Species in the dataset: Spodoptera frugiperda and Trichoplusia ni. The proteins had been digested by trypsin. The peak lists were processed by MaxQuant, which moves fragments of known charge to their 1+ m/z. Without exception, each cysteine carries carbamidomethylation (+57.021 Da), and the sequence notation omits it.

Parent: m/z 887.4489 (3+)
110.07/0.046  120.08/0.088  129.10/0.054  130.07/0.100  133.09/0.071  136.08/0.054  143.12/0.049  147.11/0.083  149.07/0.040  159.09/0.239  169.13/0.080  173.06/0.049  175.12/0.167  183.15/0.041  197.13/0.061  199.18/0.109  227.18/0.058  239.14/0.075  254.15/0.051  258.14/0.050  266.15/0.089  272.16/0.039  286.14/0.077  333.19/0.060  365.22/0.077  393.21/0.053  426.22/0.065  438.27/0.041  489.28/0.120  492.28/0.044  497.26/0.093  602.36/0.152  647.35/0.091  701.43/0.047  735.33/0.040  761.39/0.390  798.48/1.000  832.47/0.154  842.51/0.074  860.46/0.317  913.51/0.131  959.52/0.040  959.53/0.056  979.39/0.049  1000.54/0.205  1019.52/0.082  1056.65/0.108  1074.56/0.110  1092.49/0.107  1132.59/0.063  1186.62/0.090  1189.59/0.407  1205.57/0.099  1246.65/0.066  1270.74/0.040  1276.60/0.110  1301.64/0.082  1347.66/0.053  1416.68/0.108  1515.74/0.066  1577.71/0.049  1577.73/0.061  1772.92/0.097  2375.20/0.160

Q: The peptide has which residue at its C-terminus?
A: R (arginine).

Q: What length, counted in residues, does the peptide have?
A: 24 residues in total.

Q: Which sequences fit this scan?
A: DGLPPITTHNVVDDWSDPVLNSIR (0.99)

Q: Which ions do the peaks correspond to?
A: y1 at 175.12; y4 at 489.28; y5 at 602.36; y6 at 701.43; y7 at 798.48; y8 at 913.51; y9 at 1000.54; y10 at 1186.62; y11 at 1301.64; y12 at 1416.68; y13 at 1515.74; y21 at 2375.20; b2 at 173.06; b3 at 286.14; a3 at 258.14; internal GLPP at 365.22; imm H at 110.07; imm W at 159.09

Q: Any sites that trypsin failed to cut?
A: No site was missed.

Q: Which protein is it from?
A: Glycogen [starch] synthase (LOC118280302, A0A9R0F125, Spodoptera frugiperda), residues 450 to 473; number of other genes with the same peptide: 2.

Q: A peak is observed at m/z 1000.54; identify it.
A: mz=1000.54; ion=y9; description=the last 9 residues (SDPVLNSIR), charge 1+